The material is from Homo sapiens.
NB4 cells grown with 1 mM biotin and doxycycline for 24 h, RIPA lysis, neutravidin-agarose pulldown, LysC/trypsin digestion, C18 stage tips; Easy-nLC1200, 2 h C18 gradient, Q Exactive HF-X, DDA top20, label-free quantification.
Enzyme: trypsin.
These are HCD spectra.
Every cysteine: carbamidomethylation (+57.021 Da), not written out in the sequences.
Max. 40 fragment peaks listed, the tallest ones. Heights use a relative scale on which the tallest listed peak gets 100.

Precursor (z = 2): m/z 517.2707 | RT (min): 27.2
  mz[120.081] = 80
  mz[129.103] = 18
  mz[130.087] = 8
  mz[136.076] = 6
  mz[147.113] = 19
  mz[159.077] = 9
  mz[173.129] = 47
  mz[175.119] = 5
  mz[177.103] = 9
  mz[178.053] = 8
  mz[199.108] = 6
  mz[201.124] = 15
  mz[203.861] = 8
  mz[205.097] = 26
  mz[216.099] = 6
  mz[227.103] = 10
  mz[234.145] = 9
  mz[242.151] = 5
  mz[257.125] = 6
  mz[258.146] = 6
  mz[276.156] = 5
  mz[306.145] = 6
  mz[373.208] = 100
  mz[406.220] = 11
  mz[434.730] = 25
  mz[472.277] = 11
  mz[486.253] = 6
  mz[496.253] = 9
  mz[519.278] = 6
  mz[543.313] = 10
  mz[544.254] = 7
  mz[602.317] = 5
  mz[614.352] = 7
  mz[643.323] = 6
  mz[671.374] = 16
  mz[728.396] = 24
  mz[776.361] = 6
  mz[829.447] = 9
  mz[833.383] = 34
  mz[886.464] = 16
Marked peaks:
373.208	y3
120.081	F immonium
205.097	b2
434.730	y10-H2O^2
728.396	y8
147.113	y1
129.103	y1-H2O
671.374	y7
886.464	y10
406.220	y9-H2O^2
472.277	y4
227.103	int(PE)
543.313	y5
177.103	a2
829.447	y9
159.077	int(GT)
130.087	y1-NH3
544.254	b7-H2O
614.352	y6
216.099	int(GTG)
258.146	y2-H2O
199.108	int(PE-CO)
643.323	b8-H2O
257.125	int(GGAA)
306.145	b3
242.151	int(AAV)
276.156	y2
Ranked matches: {"FGTGGAAVPEK": 0.99}
Modifications: none; Formula: C46H72N12O15; Precursor mass error: +2.7 ppm; Matched intensity: 74%; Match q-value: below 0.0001; From protein: Elongin-A (ELOA, Q14241); Residues: 683-693